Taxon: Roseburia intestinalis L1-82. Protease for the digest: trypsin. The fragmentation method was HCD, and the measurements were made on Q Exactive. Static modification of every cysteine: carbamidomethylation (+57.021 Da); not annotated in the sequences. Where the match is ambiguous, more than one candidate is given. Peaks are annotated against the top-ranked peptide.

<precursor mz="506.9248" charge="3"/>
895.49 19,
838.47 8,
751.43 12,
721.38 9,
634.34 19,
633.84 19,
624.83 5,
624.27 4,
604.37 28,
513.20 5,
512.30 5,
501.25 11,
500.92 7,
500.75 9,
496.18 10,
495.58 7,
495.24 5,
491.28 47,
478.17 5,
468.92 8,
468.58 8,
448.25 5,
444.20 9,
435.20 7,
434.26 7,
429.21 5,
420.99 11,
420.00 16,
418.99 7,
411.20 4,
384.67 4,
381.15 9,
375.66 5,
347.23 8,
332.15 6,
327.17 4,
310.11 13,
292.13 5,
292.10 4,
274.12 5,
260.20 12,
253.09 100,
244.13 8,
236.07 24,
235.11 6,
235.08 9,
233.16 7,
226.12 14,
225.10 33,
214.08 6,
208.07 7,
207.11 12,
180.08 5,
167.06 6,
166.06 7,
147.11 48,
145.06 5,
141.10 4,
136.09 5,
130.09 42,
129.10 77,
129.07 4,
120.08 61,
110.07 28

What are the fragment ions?
147.11 = y1 +K, 260.20 = y2 +L, 347.23 = y3 +S, 434.26 = y4 +S, 491.28 = y5 +G, 604.37 = y6 +L, 751.43 = y7 +F, 838.47 = y8 +S, 895.49 = y9 +G, 448.25 = y9²⁺, 512.30 = y10²⁺ +K, 633.84 = y13²⁺ +GAD, 468.58 = y14³⁺ +H, 253.09 = b2 +DH, 310.11 = b3 +G, 381.15 = b4 +A, 496.18 = b5 +D, 624.27 = b6 +K, 384.67 = b8²⁺ +GS, 129.10 = y1-H2O, 130.09 = y1-NH3, 624.83 = y13-H2O²⁺, 235.08 = b2-H2O, 292.10 = b3-H2O, 478.17 = b5-H2O, 332.15 = b7-H2O²⁺, 375.66 = b8-H2O²⁺, 225.10 = a2, 500.92 = precursor-H2O³⁺, 501.25 = precursor-NH3³⁺, 129.07 = GA internal, 145.06 = GS internal, 207.11 = SF-CO internal, 235.11 = SF internal, 244.13 = DK internal, 274.12 = GSF-H2O internal, 292.13 = GSF internal, 110.07 = Imm-H, 120.08 = Imm-F, 468.92 = y14³⁺ 13C, 634.34 = y13²⁺ 13C

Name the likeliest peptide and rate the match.
DHGADKGSFLGSSLK (prob. 99%)